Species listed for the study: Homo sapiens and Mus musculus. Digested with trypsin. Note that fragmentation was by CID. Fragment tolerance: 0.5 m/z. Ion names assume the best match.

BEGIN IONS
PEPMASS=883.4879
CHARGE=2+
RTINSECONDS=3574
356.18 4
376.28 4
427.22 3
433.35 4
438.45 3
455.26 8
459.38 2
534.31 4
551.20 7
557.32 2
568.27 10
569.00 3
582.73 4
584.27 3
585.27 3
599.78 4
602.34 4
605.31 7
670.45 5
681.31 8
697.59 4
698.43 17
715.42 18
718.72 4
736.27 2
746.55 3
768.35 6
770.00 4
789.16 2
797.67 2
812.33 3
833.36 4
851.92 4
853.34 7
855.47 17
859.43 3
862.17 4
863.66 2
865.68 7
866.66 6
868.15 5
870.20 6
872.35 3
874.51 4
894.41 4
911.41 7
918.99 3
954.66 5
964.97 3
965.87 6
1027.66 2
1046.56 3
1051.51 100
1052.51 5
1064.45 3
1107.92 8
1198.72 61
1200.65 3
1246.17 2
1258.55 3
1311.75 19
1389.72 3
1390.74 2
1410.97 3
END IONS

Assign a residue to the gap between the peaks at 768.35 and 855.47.
Measured gap 87.12 versus residue mass 87.03: a match to serine (S).

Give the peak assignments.
mz,ion
376.28,y1
605.31,y3
768.35,y4
855.47,y5
1051.51,y7
1198.72,y8
599.78,y8++
1311.75,y9
770.00,y11++
356.18,b3
455.26,b4
568.27,b5
715.42,b6
1390.74,b12
698.43,b6-NH3
894.41,b8-NH3
1258.55,b11-NH3
427.22,a4
874.51,p-H2O++
1052.51,y7 isotope

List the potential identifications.
LNQVIFPVSYNDK[TMT6plex] 99%

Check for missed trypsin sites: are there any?
Missed sites: 0.

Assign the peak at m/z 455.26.
The peak at m/z 455.26 comes from b4, that is, the first 4 residues (LNQV), charge 1+.

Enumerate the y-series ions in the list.
y1, y3, y4, y5, y7, y8, y9 and y11.

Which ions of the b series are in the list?
b3, b4, b5, b6 and b12.